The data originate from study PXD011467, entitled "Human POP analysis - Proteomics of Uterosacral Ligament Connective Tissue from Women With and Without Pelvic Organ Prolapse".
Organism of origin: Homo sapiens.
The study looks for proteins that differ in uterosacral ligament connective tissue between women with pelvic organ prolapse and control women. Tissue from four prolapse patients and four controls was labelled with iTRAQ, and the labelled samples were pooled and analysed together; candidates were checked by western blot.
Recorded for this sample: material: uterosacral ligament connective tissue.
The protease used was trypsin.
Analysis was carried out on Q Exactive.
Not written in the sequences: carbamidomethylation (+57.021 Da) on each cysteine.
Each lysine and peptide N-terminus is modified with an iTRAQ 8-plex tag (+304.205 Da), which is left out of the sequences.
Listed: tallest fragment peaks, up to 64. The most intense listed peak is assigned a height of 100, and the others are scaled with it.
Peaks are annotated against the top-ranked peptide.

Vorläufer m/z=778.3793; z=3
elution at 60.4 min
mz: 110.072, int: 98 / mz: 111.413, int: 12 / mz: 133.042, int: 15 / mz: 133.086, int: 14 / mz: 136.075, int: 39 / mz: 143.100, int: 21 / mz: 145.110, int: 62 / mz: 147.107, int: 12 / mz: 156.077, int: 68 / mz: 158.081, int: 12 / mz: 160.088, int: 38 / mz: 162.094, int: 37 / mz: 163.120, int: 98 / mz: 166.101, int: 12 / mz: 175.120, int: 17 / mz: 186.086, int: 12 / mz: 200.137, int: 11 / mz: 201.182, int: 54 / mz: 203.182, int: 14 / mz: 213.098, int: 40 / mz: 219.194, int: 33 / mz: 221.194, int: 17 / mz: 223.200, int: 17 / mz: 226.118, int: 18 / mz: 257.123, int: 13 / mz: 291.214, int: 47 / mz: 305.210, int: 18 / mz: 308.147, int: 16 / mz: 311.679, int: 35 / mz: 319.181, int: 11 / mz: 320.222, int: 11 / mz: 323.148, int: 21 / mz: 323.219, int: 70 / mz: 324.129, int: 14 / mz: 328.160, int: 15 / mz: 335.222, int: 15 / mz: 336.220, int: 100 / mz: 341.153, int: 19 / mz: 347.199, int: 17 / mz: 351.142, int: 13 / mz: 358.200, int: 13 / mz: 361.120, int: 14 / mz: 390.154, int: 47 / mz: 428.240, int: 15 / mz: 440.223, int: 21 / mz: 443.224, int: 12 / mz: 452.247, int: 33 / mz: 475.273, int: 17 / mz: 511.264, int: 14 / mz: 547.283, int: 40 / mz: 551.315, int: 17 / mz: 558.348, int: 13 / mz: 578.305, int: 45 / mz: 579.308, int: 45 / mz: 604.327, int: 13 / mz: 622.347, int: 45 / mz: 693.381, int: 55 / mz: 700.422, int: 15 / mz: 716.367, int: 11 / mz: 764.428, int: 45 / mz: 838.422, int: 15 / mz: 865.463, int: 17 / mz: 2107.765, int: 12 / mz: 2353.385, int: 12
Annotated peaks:
156.077	y1
213.098	y2
341.153	y3
440.223	y4
511.264	y5
838.422	y9
452.247	b1
551.315	b2
622.347	b3
693.381	b4
764.428	b5
865.463	b6
323.148	y3-18
324.129	y3-17
257.123	internal-AAN
328.160	internal-AANA
443.224	internal-TNNL
110.072	imm H
133.042	imm C(cam)
305.210	intact tag
Call: M[+15.9949]VAAATNNLCEAANAAVQGH
How sure: 0.99
Lower-ranked matches: none found
Molecular formula: C88[13C]7H157N30[15N]O33S2
Error: -2.0 ppm
Share of listed intensity explained: 33%
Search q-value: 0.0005
Protein: Talin-1 (TLN1, Q9Y490)
Measured neutral mass: 2332.116 Da
Termini: one end was not made by the enzyme
Stretches of unproven order: N7-E11, A12-A15